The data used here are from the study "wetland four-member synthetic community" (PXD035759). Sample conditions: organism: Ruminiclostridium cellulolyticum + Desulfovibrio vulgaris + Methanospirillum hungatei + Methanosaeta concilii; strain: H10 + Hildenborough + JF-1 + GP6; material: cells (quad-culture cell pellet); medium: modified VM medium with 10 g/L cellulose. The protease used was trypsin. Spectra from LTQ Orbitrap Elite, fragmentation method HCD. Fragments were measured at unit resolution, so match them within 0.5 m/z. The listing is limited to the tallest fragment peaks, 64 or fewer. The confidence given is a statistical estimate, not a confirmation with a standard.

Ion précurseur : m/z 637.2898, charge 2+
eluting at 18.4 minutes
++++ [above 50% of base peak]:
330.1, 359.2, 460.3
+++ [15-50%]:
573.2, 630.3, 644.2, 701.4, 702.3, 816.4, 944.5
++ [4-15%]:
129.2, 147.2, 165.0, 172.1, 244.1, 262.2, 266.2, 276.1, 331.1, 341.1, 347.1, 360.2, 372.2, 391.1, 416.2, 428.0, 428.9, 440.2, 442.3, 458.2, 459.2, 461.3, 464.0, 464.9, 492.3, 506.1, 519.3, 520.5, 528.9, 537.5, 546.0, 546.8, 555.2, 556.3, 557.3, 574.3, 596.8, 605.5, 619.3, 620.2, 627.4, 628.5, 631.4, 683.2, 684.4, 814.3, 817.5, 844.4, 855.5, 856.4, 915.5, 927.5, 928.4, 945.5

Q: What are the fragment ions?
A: 129.2: y_1-H2O+ | 147.2: y_1+ | 165.0: b_2-H2O+ | 244.1: y_2-H2O+ | 262.2: y_2+ | 330.1: b_3+ | 359.2: y_3+ | 360.2: y_3+ isotope | 440.2: b_4-H2O+ | 442.3: y_4-H2O+ | 458.2: b_4+ | 460.3: y_4+ | 461.3: y_4+ isotope | 555.2: b_5-H2O+ | 556.3: y_5-NH3+ or b_5-NH3+ | 573.2: b_5+ | 574.3: b_5+ isotope | 630.3: y_6+ | 631.4: y_6+ isotope | 644.2: b_6+ | 683.2: b_7-H2O+ | 701.4: y_7+ | 702.3: y_7+ isotope | 814.3: b_8+ | 816.4: y_8+ | 817.5: y_8+ isotope | 915.5: b_9+ | 927.5: y_9-NH3+ | 928.4: y_9-NH3+ isotope | 944.5: y_9+ | 945.5: y_9+ isotope

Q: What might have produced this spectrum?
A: {"(-17.03)-QAM(+15.99)QDAGLTPDK": "99%"}